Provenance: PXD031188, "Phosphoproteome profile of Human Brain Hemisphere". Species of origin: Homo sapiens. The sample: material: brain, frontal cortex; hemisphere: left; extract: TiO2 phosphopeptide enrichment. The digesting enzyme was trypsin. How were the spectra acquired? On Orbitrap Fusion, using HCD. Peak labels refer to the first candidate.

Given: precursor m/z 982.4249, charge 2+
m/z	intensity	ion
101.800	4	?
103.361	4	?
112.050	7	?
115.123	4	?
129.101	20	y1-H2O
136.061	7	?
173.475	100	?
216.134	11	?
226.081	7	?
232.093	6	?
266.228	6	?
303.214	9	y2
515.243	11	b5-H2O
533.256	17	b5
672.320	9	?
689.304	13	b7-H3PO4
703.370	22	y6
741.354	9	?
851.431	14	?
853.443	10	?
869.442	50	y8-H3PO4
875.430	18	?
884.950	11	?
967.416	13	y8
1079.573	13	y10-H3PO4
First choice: TSSKESS[+79.9663]PIPS[+79.9663]PTSDRK
How sure: 0.75
Other candidates: TSSKES[+79.9663]SPIPS[+79.9663]PTSDRK (0.05)
Source protein: Spectrin beta chain, non-erythrocytic 1 (SPTBN1, Q01082)
Neutral mass: 1962.835 Da